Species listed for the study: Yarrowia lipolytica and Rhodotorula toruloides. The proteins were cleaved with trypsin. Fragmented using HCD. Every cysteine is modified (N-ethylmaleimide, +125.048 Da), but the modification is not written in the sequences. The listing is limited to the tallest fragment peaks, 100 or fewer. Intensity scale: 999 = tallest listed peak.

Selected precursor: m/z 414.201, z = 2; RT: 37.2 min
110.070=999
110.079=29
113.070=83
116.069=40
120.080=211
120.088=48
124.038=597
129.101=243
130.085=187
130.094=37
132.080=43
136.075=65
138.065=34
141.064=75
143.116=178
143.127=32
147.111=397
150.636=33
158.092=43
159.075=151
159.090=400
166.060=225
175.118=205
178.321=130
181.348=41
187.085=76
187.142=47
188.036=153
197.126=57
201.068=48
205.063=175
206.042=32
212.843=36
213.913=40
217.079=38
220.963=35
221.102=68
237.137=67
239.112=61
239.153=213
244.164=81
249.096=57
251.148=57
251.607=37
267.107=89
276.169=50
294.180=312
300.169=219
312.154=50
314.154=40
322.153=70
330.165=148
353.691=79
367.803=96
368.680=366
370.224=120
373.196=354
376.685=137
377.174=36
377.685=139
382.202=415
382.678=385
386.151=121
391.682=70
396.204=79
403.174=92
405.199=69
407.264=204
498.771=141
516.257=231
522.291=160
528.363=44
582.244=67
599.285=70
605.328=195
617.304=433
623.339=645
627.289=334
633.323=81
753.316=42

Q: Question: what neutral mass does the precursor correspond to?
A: M = (m/z − 1.00728) × 2 = 826.387 Da.

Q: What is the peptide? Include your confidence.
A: GM(ox)TDLFK
Chance of being right: 99%

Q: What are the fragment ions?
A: y5 (623.339); precursor-CH4SO++ (382.202); y1 (147.111); y2 (294.180); y1-H2O (129.101); immonium F (120.080); y3 (407.264); y5-H2O (605.328); y1-NH3 (130.085); b2 (205.063); y4 (522.291); internal TDL (330.165); y6-H2O++ (376.685); b2-CH4SO (141.064); precursor-H2O++ (405.199); y2-H2O (276.169); internal TDL-H2O (312.154); y6-NH3++ (377.174)

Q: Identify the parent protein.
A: BY PROTMAP: gi|472587229|gb|EMS24728.1| regulator of G protein signaling [Rhodosporidium toruloides NP11] gi|647401153|emb|CDR47189.1| RHTO0S14e00474g1_1 [Rhodosporidium toruloides] (FGENESH: predicted gene_2.520, A0A0K3CAC6, Rhodotorula toruloides), residues 428 to 434; it is shared, with other genes numbering 1.

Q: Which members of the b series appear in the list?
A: b2.